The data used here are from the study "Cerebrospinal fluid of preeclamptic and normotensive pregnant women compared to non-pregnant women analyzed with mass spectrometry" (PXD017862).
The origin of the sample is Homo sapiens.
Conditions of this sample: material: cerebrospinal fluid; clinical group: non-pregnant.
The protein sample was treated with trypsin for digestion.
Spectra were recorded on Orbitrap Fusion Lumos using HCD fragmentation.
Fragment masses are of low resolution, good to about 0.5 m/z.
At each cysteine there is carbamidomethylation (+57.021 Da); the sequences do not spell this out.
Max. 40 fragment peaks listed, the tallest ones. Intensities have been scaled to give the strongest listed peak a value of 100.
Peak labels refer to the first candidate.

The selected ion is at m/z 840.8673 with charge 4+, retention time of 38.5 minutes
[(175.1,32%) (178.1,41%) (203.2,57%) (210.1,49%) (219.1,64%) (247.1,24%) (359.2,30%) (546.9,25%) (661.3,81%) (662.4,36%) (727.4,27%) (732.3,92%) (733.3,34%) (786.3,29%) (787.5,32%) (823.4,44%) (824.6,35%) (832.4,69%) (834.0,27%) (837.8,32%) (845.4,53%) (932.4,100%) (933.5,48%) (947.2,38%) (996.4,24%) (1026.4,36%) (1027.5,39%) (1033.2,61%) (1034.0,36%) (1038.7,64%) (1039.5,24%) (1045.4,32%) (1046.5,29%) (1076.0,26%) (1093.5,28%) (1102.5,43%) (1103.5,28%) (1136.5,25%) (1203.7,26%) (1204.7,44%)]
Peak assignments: 175.1 = y1, 661.3 = y5, 732.3 = y6, 845.4 = y7, 932.4 = y8, 1045.4 = y9, 1102.5 = y10, 1203.7 = y11, 786.3 = y14^2+, 1136.5 = y20^2+, 1204.7 = y21^2+, 1038.7 = y26^3+, 247.1 = b2, 834.0 = y15-H2O^2+, 219.1 = a2, 662.4 = y5 iso1, 733.3 = y6 iso1, 933.5 = y8 iso1, 1103.5 = y10 iso1
Leading candidate: M[+15.9949]VQEQCCHSQLEELHCATGISLANEQDR as its M+1 isotope, 0.75; M[+15.9949]VQEQCCHSQ[+0.9840]LEELHCATGISLANEQDR, 0.05; anything else, 0.20
Precursor neutral mass: 3359.440 Da (M+1 peak)